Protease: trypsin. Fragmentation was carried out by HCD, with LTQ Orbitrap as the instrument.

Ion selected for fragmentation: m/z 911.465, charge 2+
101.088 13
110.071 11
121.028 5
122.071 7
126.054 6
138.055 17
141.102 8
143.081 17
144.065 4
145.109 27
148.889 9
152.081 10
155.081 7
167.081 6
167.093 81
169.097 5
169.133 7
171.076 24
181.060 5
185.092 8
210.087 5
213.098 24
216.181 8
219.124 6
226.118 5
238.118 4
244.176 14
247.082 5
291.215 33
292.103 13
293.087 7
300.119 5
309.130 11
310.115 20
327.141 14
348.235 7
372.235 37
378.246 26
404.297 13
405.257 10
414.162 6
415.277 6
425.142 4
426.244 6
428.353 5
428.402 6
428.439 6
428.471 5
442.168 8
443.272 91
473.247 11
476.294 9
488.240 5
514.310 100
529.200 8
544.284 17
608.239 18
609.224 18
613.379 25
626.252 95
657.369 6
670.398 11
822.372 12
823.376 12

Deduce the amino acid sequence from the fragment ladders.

Precursor neutral mass is 1820.915 Da (m/z 911.465, charge state 2+).

The y series is read from the C-terminus and starts from water plus a proton (19.018):
y1 213.098: +194.080 = H(+57.02)
y2 327.141: +114.043 = N
y3 442.168: +115.027 = D
y4 529.200: +87.032 = S
y5 626.252: +97.052 = P
y7 822.372: +196.120 = a mass that would fit P + V
Beyond the last y ion, up to the whole peptide (MH+): 999.55 = an unassigned stretch

b series, reading in from the N-terminus, initial value a proton (1.007):
b1 244.176: +243.169 = V with the terminal +144.10
b2 372.235: +128.059 = Q
b3 443.272: +71.037 = A
b4 514.310: +71.038 = A
b5 613.379: +99.069 = V
b6 670.398: +57.019 = G

b 670.398 plus y 822.372 differs from the neutral mass plus two protons by 330.16 = an unassigned stretch

What the steps support is [iTRAQ4plex]-VQAAVG[gap 330.16][gap 196.120]PSDNH[Carbamidomethyl]; they leave the rest open.

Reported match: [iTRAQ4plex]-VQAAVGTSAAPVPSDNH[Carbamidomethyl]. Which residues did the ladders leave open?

TSAA accounts for the 330.16 gap (calc. 330.154).
PV accounts for the 196.120 gap (calc. 196.121).
Its calculated mass is 1820.914 Da, and the precursor gives 1820.915.

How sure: very likely, 90%
Annotated peaks: 213.10 is y1 +H[Carbamidomethyl] | 327.14 is y2 +N | 442.17 is y3 +D | 529.20 is y4 +S | 626.25 is y5 +P | 822.37 is y7 +PV | 244.18 is b1 +[iTRAQ4plex]-V | 372.24 is b2 +Q | 443.27 is b3 +A | 514.31 is b4 +A | 613.38 is b5 +V | 670.40 is b6 +G | 309.13 is y2-H2O | 310.12 is y2-NH3 | 425.14 is y3-NH3 | 608.24 is y5-H2O | 609.22 is y5-NH3 | 426.24 is b3-NH3 | 216.18 is a1 | 415.28 is a3 | 141.10 is internal AP-CO | 143.08 is internal AA | 167.08 is internal PS-H2O | 169.10 is internal AP | 185.09 is internal PS | 300.12 is internal PSD | 414.16 is internal PSDN | 110.07 is imm H | 145.11 is whole tag | 823.38 is y7 13C